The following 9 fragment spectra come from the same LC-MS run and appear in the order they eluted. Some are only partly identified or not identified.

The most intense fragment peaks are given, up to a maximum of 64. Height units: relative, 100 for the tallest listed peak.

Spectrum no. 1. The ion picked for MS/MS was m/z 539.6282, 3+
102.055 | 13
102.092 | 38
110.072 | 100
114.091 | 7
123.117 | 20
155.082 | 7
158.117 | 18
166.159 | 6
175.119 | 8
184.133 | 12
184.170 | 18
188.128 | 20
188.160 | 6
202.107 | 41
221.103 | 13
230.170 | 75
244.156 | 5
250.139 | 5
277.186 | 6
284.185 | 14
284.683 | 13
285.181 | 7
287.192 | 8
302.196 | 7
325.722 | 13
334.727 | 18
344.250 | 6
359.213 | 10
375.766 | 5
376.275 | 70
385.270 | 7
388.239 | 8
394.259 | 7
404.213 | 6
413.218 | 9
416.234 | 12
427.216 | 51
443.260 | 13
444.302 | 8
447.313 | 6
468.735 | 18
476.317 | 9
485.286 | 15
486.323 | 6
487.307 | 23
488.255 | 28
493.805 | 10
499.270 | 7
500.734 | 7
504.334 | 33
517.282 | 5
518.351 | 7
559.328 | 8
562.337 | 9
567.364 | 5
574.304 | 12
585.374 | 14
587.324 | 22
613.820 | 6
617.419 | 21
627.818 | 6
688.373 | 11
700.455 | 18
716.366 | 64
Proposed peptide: [TMT6plex]-EEVEHM[Oxidation]IQK[TMT6plex] (99%)
PTMs: a TMT 6/10/11-plex tag on the N-terminus, oxidation on M6 and a TMT 6/10/11-plex tag on K9
Molecular formula: C64[13C]8H119N15[15N]2O22S
Calculated monoisotopic mass: 1615.8645 Da
Share of listed intensity explained: 52%
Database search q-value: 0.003
Peak assignments:
376.275: y1
504.334: y2
617.419: y3
359.213: b1
488.255: b2
587.324: b3
716.366: b4
427.216: b5++
500.734: b6++
486.323: y2-H2O
487.307: y2-NH3
244.156: y2-NH3++
700.455: y4-CH4SO
559.328: a3
688.373: a4
102.055: immonium E
110.072: immonium H
230.170: whole tag

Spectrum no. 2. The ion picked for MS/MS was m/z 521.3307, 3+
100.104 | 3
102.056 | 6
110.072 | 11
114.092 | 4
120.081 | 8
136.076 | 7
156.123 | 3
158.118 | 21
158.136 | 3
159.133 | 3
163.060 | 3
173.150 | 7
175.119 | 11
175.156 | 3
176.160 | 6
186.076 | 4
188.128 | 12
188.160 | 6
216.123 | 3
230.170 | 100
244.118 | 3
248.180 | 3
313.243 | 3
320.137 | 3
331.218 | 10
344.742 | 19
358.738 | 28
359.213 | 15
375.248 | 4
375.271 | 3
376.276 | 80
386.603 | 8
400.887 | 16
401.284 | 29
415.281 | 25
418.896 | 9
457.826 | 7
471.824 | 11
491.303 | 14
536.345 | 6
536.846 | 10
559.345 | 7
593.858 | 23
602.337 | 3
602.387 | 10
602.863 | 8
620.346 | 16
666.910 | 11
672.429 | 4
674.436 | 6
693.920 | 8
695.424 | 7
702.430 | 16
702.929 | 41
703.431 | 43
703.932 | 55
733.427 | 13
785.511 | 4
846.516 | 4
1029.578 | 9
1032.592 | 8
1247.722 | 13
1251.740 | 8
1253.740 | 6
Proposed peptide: [TMT6plex]-EK[TMT6plex]IIEDK[TMT6plex] (99%)
PTMs: a TMT 6/10/11-plex tag on the N-terminus, a TMT 6/10/11-plex tag on K2 and a TMT 6/10/11-plex tag on K7
Molecular formula: C62[13C]12H127N12[15N]3O20
Calculated monoisotopic mass: 1560.9695 Da
Share of listed intensity explained: 43%
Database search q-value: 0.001
Peak assignments:
376.276: y1
491.303: y2
620.346: y3
733.427: y4
846.516: y5
602.387: y6++
359.213: b1
358.738: b2++
415.281: b3++
471.824: b4++
536.345: b5++
593.858: b6++
602.337: y3-H2O
331.218: a1
102.056: immonium E
230.170: whole tag

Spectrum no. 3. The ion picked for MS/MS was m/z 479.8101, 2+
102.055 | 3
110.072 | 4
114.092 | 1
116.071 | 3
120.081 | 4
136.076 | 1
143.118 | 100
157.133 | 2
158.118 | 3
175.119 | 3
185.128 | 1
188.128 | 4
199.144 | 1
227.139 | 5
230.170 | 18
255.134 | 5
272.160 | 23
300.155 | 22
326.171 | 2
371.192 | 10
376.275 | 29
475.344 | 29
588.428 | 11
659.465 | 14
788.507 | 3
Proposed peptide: no reliable match

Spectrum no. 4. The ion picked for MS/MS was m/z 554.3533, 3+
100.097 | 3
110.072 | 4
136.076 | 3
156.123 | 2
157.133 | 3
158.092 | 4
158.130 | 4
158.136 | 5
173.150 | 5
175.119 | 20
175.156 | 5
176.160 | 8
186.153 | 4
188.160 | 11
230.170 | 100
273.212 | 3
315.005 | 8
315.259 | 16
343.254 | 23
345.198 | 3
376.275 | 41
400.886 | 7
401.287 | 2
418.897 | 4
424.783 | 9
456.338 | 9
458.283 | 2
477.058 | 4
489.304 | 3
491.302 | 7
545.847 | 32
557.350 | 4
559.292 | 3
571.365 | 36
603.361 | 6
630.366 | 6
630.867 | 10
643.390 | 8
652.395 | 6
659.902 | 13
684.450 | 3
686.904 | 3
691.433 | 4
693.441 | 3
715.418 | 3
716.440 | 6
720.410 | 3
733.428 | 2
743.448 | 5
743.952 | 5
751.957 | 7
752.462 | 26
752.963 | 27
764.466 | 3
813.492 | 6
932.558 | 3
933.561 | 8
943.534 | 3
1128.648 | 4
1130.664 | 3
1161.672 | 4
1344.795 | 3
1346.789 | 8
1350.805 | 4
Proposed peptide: [TMT6plex]-ILDLEK[TMT6plex]DK[TMT6plex] (99%)
PTMs: a TMT 6/10/11-plex tag on the N-terminus, a TMT 6/10/11-plex tag on K6 and a TMT 6/10/11-plex tag on K8
Molecular formula: C67[13C]12H136N13[15N]3O21
Calculated monoisotopic mass: 1660.0380 Da
Share of listed intensity explained: 53%
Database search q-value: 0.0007
Peak assignments:
376.275: y1
491.302: y2
424.783: y3++
489.304: y4++
545.847: y5++
603.361: y6++
659.902: y7++
343.254: b1
456.338: b2
571.365: b3
684.450: b4
813.492: b5
643.390: b7++
315.259: a1
715.418: int(DLEK[TMT6plex])
230.170: whole tag

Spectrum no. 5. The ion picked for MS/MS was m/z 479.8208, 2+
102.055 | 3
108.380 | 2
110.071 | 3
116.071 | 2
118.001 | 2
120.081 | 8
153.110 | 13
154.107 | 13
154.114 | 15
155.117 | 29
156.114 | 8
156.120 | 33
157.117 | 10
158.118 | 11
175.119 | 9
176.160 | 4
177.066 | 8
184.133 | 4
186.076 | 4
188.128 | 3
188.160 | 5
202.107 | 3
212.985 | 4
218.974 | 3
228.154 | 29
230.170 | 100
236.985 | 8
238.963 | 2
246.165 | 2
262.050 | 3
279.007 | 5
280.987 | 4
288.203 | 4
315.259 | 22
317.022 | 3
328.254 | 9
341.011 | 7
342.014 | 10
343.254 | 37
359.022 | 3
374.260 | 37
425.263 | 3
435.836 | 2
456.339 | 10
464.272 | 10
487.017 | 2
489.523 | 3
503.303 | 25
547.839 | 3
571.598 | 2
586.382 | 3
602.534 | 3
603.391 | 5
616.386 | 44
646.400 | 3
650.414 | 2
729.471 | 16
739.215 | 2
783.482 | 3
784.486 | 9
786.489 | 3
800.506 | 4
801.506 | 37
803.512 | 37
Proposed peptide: unknown

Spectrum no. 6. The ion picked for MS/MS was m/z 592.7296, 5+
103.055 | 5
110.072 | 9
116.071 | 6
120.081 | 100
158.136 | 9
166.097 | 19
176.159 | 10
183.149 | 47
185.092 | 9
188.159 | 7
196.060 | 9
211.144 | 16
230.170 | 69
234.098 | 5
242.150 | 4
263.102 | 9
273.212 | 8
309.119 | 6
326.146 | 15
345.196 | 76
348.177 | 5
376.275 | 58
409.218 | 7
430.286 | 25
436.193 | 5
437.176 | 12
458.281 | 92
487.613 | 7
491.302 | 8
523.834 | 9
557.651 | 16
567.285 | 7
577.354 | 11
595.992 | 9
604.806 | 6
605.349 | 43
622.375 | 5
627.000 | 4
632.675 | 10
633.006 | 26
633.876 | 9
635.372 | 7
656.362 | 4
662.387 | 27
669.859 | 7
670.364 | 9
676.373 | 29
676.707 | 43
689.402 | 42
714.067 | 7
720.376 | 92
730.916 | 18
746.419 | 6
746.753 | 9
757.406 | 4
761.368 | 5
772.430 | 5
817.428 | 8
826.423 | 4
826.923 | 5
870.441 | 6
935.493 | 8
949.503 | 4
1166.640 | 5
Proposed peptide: not identified

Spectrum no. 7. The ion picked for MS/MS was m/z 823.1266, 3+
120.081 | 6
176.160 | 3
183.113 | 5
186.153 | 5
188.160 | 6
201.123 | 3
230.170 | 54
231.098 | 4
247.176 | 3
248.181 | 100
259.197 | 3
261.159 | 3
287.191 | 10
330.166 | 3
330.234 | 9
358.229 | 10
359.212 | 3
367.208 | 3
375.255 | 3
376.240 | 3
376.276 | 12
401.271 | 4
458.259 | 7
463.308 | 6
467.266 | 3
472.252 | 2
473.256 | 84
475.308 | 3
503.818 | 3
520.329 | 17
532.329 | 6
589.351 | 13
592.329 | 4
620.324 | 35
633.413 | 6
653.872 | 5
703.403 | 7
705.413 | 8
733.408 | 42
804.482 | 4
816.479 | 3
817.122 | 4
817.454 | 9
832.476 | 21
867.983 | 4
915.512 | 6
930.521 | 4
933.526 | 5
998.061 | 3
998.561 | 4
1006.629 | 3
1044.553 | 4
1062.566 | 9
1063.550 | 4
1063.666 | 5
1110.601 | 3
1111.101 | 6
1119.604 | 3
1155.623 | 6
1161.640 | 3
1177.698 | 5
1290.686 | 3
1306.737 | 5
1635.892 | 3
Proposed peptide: [TMT6plex]-ENVVVYRLITC[Carbamidomethyl]GTVEEK[TMT6plex] (90%)
PTMs: a TMT 6/10/11-plex tag on the N-terminus, carbamidomethylation on C11 and a TMT 6/10/11-plex tag on K17
Molecular formula: C103[13C]8H185N25[15N]2O33S
Calculated monoisotopic mass: 2466.3558 Da
Share of listed intensity explained: 29%
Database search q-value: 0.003
Peak assignments:
376.276: y1
998.061: y15++
359.212: b1
473.256: b2
933.526: b6
817.454: b12++
915.512: b6-H2O
817.122: precursor-H2O+++
330.166: int(TVE)
230.170: whole tag
998.561: y15++ iso1

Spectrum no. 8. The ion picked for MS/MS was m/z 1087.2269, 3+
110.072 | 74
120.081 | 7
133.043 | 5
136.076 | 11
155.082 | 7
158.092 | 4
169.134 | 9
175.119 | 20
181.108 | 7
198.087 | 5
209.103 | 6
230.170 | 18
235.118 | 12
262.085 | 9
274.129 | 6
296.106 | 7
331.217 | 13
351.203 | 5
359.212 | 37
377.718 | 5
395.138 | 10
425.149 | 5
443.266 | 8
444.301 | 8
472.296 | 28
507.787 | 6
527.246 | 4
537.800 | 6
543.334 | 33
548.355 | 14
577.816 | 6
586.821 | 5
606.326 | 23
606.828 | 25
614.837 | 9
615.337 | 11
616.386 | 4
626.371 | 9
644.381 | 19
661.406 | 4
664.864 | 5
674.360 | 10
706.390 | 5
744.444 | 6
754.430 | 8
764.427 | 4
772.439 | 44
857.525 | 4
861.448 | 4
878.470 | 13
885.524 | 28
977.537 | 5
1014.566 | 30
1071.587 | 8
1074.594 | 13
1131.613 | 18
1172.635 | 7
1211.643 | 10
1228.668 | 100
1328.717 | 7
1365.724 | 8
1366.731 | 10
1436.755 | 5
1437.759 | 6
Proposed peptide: [TMT6plex]-ELATQLEGTGVTC[Carbamidomethyl]YAAHPGPVNSELFLR (99%)
PTMs: a TMT 6/10/11-plex tag on the N-terminus and carbamidomethylation on C13
Molecular formula: C141[13C]4H228N37[15N]O45S
Calculated monoisotopic mass: 3258.6546 Da
Share of listed intensity explained: 92%
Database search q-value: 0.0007
Peak assignments:
175.119: y1
548.355: y4
764.427: y6
878.470: y7
977.537: y8
1074.594: y9
537.800: y9++
1131.613: y10
1228.668: y11
614.837: y11++
1365.724: y12
1436.755: y13
359.212: b1
472.296: b2
543.334: b3
644.381: b4
772.439: b5
885.524: b6
1014.566: b7
1071.587: b8
1172.635: b9
1328.717: b11
158.092: y1-NH3
861.448: y7-NH3
606.326: y11-NH3++
674.360: y12-H2O++
626.371: b4-H2O
754.430: b5-H2O
1211.643: b10-H2O
331.217: a1
444.301: a2
616.386: a4
744.444: a5
857.525: a6
155.082: int(PG)
181.108: int(AH-CO)
209.103: int(AH)
235.118: int(HP)
262.085: int(TC[Carbamidomethyl])
351.203: int(PGPV)
395.138: int(C[Carbamidomethyl]YA)
425.149: int(TC[Carbamidomethyl]Y)
527.246: int(PVNSE)
110.072: immonium H
120.081: immonium F
133.043: immonium C(cam)
136.076: immonium Y
230.170: whole tag
606.828: y11-NH3++ iso1
615.337: y11++ iso1
1366.731: y12 iso1
1437.759: y13 iso1

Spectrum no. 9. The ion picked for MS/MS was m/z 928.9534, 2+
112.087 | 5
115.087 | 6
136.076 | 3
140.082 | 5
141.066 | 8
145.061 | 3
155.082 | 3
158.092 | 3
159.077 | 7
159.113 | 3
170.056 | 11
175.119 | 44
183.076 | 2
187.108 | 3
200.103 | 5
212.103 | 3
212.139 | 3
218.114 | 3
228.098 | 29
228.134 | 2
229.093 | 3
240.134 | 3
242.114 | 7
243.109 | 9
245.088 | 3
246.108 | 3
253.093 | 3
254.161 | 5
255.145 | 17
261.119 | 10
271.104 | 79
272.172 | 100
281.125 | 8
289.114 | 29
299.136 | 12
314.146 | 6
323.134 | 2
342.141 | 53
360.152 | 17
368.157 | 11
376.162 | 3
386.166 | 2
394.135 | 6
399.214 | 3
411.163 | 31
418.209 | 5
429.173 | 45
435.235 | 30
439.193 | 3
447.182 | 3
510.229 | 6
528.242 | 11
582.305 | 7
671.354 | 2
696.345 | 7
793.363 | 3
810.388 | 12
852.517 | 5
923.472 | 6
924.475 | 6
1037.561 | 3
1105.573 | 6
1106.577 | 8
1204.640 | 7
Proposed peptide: no reliable match

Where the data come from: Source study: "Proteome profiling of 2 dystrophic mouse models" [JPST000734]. This sample is of Mus musculus origin. Recorded for this sample: strain: C57BL/6 background; material: tibialis anterior muscle; health: mixed: healthy and Duchenne muscular dystrophy models; multiplexed genotypes: wild type, mdx, mdx52 (3 mice each); fraction: IEF fraction 63. enzyme=trypsin. Peptides were fragmented with HCD and the spectra were recorded on Q Exactive.